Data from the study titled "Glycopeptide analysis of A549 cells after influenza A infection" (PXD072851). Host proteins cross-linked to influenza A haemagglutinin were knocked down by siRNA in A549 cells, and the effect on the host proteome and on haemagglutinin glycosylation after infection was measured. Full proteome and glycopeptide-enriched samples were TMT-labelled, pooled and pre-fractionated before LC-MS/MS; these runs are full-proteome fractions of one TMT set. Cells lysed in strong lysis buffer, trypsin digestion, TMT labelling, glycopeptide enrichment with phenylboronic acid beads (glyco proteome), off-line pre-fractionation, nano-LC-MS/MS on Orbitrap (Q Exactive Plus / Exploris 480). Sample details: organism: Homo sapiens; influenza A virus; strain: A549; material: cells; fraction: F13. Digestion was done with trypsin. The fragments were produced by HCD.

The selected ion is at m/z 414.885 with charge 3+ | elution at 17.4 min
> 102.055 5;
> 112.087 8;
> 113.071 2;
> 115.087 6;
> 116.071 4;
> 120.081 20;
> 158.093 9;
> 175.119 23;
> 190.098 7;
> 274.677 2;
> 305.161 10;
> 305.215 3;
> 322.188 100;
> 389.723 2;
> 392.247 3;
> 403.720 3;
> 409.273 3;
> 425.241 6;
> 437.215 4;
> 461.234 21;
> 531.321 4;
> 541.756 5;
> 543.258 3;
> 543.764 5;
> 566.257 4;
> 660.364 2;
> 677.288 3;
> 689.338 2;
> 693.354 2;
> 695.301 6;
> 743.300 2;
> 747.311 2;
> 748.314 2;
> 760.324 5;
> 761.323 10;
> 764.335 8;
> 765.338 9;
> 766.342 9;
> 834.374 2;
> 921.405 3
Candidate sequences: {"[TMTpro]-SREEDFR": "secure"}
Molecular formula: C46[13C]7H84N14[15N]2O18 | Monoisotopic mass: 1241.6325 Da | Matched intensity: 70% | Backbone bonds with an ion: 6 of 6 | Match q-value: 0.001 | Protein: RNA-binding protein 12B (RBM12B, Q8IXT5) | Location: 798-804 | Taxon: Homo sapiens | Precursor neutral mass: 1241.633 Da | Order taken from the database: none
Fragment matches:
102.055  imm E
112.087  imm R-NH3
120.081  imm F
158.093  y(1)-NH3
175.119  y(1)
274.677  b(2)²⁺
305.161  y(2)-NH3
305.215  tag ion
322.188  y(2)
392.247  b(1)
403.720  b(4)²⁺
437.215  y(3)
461.234  b(5)²⁺
531.321  b(2)-NH3
566.257  y(4)
660.364  b(3)-NH3
677.288  y(5)-H2O
695.301  y(5)
834.374  y(6)-NH3